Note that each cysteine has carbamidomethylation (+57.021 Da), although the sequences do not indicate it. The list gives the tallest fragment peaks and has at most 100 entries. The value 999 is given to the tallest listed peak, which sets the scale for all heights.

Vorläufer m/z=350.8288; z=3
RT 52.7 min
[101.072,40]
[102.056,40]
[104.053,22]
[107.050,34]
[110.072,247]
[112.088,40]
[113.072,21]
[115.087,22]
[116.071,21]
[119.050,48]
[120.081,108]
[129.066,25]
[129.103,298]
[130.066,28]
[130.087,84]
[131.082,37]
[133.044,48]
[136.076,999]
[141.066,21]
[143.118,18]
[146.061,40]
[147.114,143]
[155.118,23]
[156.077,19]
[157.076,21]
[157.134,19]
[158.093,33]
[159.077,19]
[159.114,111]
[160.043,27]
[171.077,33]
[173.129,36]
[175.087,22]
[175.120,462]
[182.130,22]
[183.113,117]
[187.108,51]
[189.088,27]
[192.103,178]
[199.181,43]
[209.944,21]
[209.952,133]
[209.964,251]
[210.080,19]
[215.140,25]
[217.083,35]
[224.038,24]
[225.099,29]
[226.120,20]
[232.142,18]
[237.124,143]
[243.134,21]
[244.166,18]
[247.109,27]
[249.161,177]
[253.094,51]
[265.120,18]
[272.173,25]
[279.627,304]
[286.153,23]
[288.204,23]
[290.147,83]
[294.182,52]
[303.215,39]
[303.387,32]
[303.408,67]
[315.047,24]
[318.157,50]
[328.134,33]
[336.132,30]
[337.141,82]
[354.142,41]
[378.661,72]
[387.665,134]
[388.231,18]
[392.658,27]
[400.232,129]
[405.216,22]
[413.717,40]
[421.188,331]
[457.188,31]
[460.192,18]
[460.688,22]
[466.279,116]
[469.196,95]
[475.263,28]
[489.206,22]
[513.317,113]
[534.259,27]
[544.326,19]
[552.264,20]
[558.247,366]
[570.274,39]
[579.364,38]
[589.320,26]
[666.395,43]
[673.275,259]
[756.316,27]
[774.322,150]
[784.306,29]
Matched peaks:
175.120,y1
290.147,y2
421.188,y3
558.247,y4
279.627,y4²⁺
673.275,y5
337.141,y5²⁺
774.322,y6
387.665,y6²⁺
469.196,y7²⁺
158.093,y1-NH3
328.134,y5-H2O²⁺
756.316,y6-H2O
378.661,y6-H2O²⁺
460.192,y7-H2O²⁺
460.688,y7-NH3²⁺
249.161,a2
189.088,internal-TD-CO
217.083,internal-TD
225.099,internal-DH-CO
237.124,internal-YT-CO
247.109,internal-YT-H2O
253.094,internal-DH
265.120,internal-YT
336.132,internal-TDH-H2O
354.142,internal-TDH
104.053,immonium M
110.072,immonium H
112.088,immonium R-NH3
136.076,immonium Y
First choice: LYTDHMDR (confidence 99%)
Calculated mass: 1049.4600 Da
Mass error: +4.3 ppm
Backbone bonds with an ion: 7 of 7
Source protein: Peptide deformylase (CG6482, Q9VGY2)
Protein positions: 207-214
Taxon: Drosophila melanogaster
Order not shown by the fragments: none

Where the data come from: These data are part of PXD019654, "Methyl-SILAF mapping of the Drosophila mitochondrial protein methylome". Species of origin: Drosophila melanogaster. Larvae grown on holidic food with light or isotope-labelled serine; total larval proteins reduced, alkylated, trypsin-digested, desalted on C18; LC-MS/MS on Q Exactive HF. Cleaved with trypsin. Peptides were fragmented with HCD.